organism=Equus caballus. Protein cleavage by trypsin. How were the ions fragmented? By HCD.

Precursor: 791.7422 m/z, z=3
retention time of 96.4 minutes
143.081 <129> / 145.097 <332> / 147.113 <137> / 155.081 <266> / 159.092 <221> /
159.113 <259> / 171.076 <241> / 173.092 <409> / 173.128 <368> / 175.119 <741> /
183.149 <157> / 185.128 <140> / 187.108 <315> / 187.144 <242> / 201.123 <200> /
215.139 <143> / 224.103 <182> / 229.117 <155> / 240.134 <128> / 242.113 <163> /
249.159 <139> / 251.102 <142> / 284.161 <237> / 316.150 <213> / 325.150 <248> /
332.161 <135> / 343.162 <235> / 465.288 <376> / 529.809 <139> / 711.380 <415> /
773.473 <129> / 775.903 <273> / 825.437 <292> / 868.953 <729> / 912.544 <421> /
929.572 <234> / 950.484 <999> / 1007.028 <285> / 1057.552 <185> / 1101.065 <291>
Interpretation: ATSTLYSVEFSEEPFGVVVRR
Reliability: 99%
Chemical formula: C107H165N27O34 | Matched intensity: 77% | Bonds covered: 11 of 20 | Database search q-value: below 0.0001 | Protein match: Lysosomal alpha-glucosidase (GAA, F6W5W1) | Position in protein: 224-244 | Organism: Equus caballus | Neutral mass: 2372.205 Da | Order taken from the database: A1-T2, F10-E12, P14-R20
Fragment ions:
| m/z | ion |
|---|---|
| 145.10 | a(2) |
| 155.08 | b(2)-H2O |
| 159.11 | int SV-CO |
| 173.09 | b(2) |
| 175.12 | y(1) |
| 187.11 | int SV |
| 187.14 | int TL-CO |
| 201.12 | int VE-CO |
| 215.14 | int TL |
| 229.12 | int VE |
| 242.11 | b(3)-H2O |
| 251.10 | int YS |
| 316.15 | int SVE |
| 343.16 | b(4)-H2O |
| 465.29 | y(8)++ |
| 529.81 | y(9)++ |
| 711.38 | y(12)++ |
| 775.90 | y(13)++ |
| 825.44 | y(14)++ |
| 868.95 | y(15)++ |
| 912.54 | y(8)-NH3 |
| 929.57 | y(8) |
| 950.48 | y(16)++ |
| 1007.03 | y(17)++ |
| 1057.55 | y(18)++ |
| 1101.07 | y(19)++ |